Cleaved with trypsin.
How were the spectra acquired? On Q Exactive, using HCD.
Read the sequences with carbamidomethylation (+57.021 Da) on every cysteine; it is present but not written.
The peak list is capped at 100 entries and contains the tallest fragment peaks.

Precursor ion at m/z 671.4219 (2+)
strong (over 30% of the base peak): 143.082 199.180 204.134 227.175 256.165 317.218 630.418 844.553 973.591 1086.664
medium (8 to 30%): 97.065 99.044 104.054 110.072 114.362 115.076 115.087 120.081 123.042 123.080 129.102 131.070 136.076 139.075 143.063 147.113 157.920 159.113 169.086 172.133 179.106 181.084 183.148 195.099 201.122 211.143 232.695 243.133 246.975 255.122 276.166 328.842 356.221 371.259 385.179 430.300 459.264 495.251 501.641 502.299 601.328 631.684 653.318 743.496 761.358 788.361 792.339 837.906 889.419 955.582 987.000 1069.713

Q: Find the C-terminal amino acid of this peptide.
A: K (lysine).

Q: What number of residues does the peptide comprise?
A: It contains 13 residues.

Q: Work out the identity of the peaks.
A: {"115.087": "a2", "129.102": "y1-H2O", "143.082": "b2", "147.113": "y1", "204.134": "y2", "256.165": "b3", "317.218": "y3", "430.300": "y4", "630.418": "y6", "743.496": "y7", "844.553": "y8", "955.582": "y9-H2O", "973.591": "y9"}

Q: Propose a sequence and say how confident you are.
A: {"AALLETLSLLLGK": 0.99}